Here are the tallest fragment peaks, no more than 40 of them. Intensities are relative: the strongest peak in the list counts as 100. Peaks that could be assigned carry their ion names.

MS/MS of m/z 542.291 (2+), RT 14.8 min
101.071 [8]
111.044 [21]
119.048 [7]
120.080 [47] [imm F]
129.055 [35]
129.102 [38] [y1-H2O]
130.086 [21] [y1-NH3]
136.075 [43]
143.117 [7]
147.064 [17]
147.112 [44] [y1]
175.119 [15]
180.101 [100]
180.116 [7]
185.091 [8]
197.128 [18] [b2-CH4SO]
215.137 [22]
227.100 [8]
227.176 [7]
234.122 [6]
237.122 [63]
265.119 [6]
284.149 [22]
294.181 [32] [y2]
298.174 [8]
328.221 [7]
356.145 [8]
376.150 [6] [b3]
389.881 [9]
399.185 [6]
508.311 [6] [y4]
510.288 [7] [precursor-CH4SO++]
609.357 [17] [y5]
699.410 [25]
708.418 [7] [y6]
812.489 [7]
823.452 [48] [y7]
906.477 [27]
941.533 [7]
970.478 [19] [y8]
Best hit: IM(+15.99)DVTTLFK (prob. 99%)
PTMs: oxidation on M2; Monoisotopic mass: 1082.5682 Da; Matched intensity: 38%; Backbone bonds with an ion: 7 of 8; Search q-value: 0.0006; Source protein: Pescadillo homolog (DDB_G0289415, Q54HJ2); Residues: 350-358; Protein's organism: Dictyostelium discoideum; Measured neutral mass: 1082.567 Da

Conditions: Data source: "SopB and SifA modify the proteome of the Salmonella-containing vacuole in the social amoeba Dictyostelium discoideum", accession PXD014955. The study's record names Dictyostelium discoideum and Salmonella enterica subsp. enterica serovar Typhimurium str. 14028S. Sample conditions: fraction: gel slice 4. The sample was digested using trypsin. Instrument = Q Exactive; fragmentation = HCD.